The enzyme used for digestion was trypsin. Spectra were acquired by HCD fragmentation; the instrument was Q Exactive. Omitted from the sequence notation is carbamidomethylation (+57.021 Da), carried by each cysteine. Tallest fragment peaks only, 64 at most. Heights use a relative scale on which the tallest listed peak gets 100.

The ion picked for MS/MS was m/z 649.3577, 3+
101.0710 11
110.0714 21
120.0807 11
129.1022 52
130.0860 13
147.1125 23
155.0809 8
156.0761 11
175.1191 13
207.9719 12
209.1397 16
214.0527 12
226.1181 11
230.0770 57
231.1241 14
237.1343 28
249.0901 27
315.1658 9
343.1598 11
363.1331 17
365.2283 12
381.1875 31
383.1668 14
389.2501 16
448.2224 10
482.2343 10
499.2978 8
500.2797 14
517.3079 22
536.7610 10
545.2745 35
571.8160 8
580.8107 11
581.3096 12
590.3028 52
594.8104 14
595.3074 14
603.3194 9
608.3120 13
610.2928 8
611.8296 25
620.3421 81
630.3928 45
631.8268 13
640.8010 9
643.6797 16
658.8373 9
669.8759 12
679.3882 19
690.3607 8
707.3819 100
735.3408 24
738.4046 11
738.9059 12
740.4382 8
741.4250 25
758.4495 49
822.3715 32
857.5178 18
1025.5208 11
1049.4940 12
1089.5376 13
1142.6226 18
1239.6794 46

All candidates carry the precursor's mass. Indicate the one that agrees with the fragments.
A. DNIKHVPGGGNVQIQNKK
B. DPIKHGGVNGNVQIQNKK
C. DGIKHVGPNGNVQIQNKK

Answer: A
The number of matched b and y ions is 20 for A, 12 for B and 15 for C.

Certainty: 99%
Assigned peaks: imm. Q = 101.0710, imm. H = 110.0714, y1-H2O = 129.1022, y1-NH3 = 130.0860, y1 = 147.1125, internal PG = 155.0809, internal HV-CO = 209.1397, b2 = 230.0770, internal HV = 237.1343, a3 = 315.1658, b3 = 343.1598, internal KHV = 365.2283, internal PGGGN = 383.1668, y3 = 389.2501, internal PGGGNV = 482.2343, y4-H2O = 499.2978, y4-NH3 = 500.2797, y4 = 517.3079, b11-NH3++ = 536.7610, b11++ = 545.2745, y11++ = 571.8160, b5-H2O = 590.3028, b12++ = 594.8104, b12++ 13C = 595.3074, b5 = 608.3120, y12-NH3++ = 611.8296, y12++ = 620.3421, y5 = 630.3928, prec-NH3+++ = 643.6797, b13++ = 658.8373, y13++ = 669.8759, a6 = 679.3882, b6-NH3 = 690.3607, b6 = 707.3819, y14++ = 738.4046, y14++ 13C = 738.9059, y6-NH3 = 741.4250, y6 = 758.4495, y7 = 857.5178, b11 = 1089.5376, y11 = 1142.6226, y12 = 1239.6794